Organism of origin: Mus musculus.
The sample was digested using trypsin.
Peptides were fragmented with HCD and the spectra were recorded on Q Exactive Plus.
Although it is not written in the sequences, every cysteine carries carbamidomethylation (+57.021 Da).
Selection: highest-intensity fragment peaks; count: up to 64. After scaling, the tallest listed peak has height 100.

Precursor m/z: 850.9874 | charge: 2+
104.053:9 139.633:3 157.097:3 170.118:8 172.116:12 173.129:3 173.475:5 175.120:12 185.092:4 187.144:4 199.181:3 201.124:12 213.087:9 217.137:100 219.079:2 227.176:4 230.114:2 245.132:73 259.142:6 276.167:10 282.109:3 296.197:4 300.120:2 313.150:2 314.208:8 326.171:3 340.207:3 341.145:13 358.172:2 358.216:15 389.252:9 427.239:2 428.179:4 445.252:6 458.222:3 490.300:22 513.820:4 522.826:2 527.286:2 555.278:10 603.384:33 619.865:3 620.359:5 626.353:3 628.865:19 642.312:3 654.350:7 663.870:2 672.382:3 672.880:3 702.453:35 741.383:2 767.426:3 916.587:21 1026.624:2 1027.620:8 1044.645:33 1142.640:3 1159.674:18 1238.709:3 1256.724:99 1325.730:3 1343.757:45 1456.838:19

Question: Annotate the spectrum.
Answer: {"y1 +R": 175.12, "y2 +T": 276.17, "y3 +I": 389.25, "y4 +T": 490.30, "y5 +L": 603.38, "y6 +V": 702.45, "y7 +K(hib)": 916.59, "y8 +Q": 1044.65, "y8^2": 522.83, "y9 +D": 1159.67, "y10 +P": 1256.72, "y10^2": 628.87, "y11 +S": 1343.76, "y11^2": 672.38, "y12 +L": 1456.84, "b2 +ML": 245.13, "b3 +L": 358.22, "b4 +S": 445.25, "y2-NH3": 259.14, "y8-H2O": 1026.62, "y8-NH3": 1027.62, "y8-H2O^2": 513.82, "y9-NH3": 1142.64, "y10-H2O": 1238.71, "y10-H2O^2": 619.87, "y10-NH3^2": 620.36, "y11-NH3^2": 663.87, "b3-H2O": 340.21, "b4-H2O": 427.24, "a2": 217.14, "internal SP-CO": 157.10, "internal LS-CO": 173.13, "internal SP": 185.09, "internal LL-CO": 199.18, "internal LS": 201.12, "internal PD": 213.09, "internal LL": 227.18, "internal SPD-H2O": 282.11, "internal SPD": 300.12, "internal K(hib)V": 314.21, "internal PDQ": 341.15, "internal SPDQ": 428.18, "internal PDQK(hib)": 555.28, "internal PDQK(hib)V": 654.35, "immonium M": 104.05, "y11^2 isotope": 672.88}

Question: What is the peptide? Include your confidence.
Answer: {"MLLSPDQK(hib)VLTITR": "90%"}

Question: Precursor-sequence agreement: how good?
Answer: The calculated value is m/z 850.9844, and the resulting error is +3.5 ppm.

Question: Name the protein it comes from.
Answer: Hepatic and glial cell adhesion molecule (Hepacam, Q640R3), residues 193 to 206.